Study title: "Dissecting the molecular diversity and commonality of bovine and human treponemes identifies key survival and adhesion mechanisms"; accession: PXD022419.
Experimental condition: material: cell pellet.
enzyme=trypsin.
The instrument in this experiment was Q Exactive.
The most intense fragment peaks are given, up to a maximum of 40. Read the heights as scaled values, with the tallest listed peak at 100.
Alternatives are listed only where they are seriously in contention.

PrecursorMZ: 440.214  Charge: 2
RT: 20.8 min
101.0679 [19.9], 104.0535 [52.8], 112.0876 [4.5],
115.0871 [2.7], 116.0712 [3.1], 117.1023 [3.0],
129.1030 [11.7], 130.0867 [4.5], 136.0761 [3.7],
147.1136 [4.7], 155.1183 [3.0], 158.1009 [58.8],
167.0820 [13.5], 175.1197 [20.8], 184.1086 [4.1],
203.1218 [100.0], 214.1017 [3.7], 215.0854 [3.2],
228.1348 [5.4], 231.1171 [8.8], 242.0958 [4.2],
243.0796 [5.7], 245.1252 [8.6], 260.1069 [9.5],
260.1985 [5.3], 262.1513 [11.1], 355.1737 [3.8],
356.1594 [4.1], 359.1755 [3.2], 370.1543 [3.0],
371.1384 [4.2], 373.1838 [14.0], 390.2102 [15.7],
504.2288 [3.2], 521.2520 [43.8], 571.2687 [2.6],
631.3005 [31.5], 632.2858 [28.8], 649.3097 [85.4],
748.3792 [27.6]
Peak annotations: y1+ +R at 175.12; y2+ +S at 262.15; y3+ +Q at 390.21; y4+ +M at 521.25; y5+ +Q at 649.31; y6+ +V at 748.38; b2+ +MV at 231.12; b3+ +Q at 359.18; y2-NH3+ at 245.13; y3-NH3+ at 373.18; y4-NH3+ at 504.23; y5-H2O+ at 631.30; y5-NH3+ at 632.29; a2+ at 203.12; VQ internal at 228.13; QM internal at 260.11; imm(M) at 104.05; imm(R-NH3) at 112.09
ID: MVQMQSR [very high, 99%]
PTMs: none
Elemental formula: C34H62N12O11S2
Matched intensity: 73%
Bond coverage: 6 of 6
Source protein: Large ribosomal subunit protein uL14 (rplN, A0A0B7H2R9)
Residues: 1-7
Order not fixed by the main ion series: none